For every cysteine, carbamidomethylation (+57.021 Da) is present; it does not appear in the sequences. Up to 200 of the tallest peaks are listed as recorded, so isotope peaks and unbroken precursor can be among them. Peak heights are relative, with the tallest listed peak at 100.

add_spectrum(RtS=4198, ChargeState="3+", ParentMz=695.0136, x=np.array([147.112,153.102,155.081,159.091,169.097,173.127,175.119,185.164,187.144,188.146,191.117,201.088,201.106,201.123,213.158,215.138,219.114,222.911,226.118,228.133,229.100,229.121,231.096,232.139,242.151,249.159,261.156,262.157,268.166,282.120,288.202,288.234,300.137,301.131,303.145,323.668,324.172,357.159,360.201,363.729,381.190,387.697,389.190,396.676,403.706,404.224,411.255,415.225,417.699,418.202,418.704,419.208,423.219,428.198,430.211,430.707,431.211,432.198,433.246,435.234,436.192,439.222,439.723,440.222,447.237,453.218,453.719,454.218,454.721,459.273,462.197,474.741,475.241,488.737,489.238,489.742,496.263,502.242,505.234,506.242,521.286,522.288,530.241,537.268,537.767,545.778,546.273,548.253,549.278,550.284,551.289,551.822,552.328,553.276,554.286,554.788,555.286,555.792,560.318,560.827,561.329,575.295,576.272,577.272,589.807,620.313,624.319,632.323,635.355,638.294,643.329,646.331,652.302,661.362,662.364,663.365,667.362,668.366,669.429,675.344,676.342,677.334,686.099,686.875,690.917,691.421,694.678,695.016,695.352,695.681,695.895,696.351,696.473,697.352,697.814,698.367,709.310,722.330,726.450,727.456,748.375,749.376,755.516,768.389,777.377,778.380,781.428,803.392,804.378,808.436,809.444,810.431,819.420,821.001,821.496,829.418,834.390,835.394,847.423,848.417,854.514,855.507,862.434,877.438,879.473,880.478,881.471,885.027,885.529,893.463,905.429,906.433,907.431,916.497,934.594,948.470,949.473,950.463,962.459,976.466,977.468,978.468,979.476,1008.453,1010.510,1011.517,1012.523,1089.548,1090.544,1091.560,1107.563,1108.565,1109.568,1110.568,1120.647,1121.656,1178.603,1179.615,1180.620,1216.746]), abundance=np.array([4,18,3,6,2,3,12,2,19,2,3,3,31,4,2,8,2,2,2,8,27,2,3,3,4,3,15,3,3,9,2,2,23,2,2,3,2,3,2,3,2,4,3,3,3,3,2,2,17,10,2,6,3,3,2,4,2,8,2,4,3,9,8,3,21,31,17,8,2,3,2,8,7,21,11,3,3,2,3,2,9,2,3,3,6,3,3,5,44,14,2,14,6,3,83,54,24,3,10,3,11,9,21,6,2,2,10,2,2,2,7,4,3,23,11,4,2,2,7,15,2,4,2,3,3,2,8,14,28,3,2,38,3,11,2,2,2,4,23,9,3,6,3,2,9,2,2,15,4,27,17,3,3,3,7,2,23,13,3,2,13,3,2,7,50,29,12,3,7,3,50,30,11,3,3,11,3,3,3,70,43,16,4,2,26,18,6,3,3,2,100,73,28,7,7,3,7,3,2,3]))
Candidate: SGHPGLPMGAAPMAFTLWNK
ID confidence: confident, 99%
Modified residues: none
Chemical formula: C95H143N25O24S2
Calculated monoisotopic mass: 2082.0179 Da
Error: +0.5 ppm
Share of listed intensity explained: 71%
Cleavages seen: 16 of 19
Species: Synechocystis sp.
Order not fixed by the main ion series: S1-H3, P4-G5
Identified fragments: 147.112 y1+, 155.081 internal-PG, 159.091 immonium W, 169.097 internal-AP, 187.144 internal-TL-CO, 188.146 internal-TL-CO M+1, 191.117 internal-AF-CO, 201.106 internal-PM-CO, 215.138 internal-TL, 219.114 internal-AF, 229.100 internal-PM, 261.156 y2+, 262.157 y2+ M+1, 268.166 internal-PGL, 282.120 b3+, 300.137 internal-APM, 301.131 internal-WN, 323.668 b7++, 324.172 b7++ M+1, 357.159 internal-PMGA, 389.190 b8++, 417.699 b9++, 418.202 b9++ M+1, 418.704 b9++ M+2, 428.198 internal-PMGAA, 430.211 y3-NH3+, 433.246 internal-AFTL, 436.192 b5+, 447.237 y3+, 453.218 b10++, 453.719 b10++ M+1, 454.218 b10++ M+2, 454.721 b10++ M+3, 488.737 b11++, 489.238 b11++ M+1, 489.742 b11++ M+2, 521.286 a6+, 522.288 a6+ M+1, 537.268 b12++, 545.778 y9-NH3++, 548.253 internal-PMAFT, 549.278 b6+, 550.284 b6+ M+1, 551.289 b6+ M+2, 553.276 internal-PGLPMG, 554.286 y9++, 554.788 y9++ M+1, 555.286 y9++ M+2, 555.792 y9++ M+3, 560.318 y4+, 589.807 y10++, 646.331 b7+, 661.362 y5+, 662.364 y5+ M+1, 663.365 y5+ M+2, 695.016 parent+++, 695.352 parent+++ M+1, 695.681 parent+++ M+2, 749.376 a8+, 777.377 b8+, 778.380 b8+ M+1, 808.436 y6+, 809.444 y6+ M+1, 834.390 b9+, 835.394 b9+ M+1, 877.438 a10+, 879.473 y7+, 880.478 y7+ M+1, 905.429 b10+, 906.433 b10+ M+1, 907.431 b10+ M+2, 948.470 a11+, 949.473 a11+ M+1, 976.466 b11+, 977.468 b11+ M+1, 978.468 b11+ M+2, 979.476 b11+ M+3, 1010.510 y8+, 1011.517 y8+ M+1, 1012.523 y8+ M+2, 1089.548 y9-H2O+, 1090.544 y9-NH3+, 1107.563 y9+, 1108.565 y9+ M+1, 1109.568 y9+ M+2, 1110.568 y9+ M+3, 1178.603 y10+, 1179.615 y10+ M+1, 1180.620 y10+ M+2

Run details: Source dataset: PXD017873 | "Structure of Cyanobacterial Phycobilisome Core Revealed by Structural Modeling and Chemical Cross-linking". Sample from Synechocystis sp. PCC 6803 substr. GT-S. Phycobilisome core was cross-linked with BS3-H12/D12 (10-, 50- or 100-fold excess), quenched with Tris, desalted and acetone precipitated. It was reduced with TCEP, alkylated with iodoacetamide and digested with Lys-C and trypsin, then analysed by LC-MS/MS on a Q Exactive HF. Sample details: treatment: BS3 chemical cross-linking. Digestion of the proteins employed trypsin. The instrument used was Q Exactive HF.